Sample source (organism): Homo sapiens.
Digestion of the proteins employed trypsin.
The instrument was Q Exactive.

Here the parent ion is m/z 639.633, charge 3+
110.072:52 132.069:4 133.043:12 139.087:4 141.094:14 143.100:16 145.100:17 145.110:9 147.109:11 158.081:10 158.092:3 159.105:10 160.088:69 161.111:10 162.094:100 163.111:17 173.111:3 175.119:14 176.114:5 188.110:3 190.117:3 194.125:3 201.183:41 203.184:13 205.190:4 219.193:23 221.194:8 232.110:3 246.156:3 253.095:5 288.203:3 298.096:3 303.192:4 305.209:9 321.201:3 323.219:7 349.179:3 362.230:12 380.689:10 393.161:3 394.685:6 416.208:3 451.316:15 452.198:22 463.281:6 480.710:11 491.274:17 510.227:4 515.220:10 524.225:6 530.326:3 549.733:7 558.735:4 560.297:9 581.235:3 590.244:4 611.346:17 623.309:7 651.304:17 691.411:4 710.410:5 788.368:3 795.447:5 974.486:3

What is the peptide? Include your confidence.
#1 [+304.2054]-GEC[+57.0215]HDGSC[+57.0215]VC[+57.0215]K[+304.2054] (confidence 99%)

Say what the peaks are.
- 110.07: Imm-H
- 452.20: b5^2+
- 491.27: b2
- 611.35: y2
- 651.30: b3
- 451.32: y1
- 362.23: b1
- 133.04: Imm-C(cam)
- 480.71: b6^2+
- 515.22: b7-H2O^2+
- 305.21: tag ion
- 623.31: a3
- 463.28: a2
- 524.23: b7^2+
- 394.69: b4^2+
- 710.41: y3
- 788.37: b4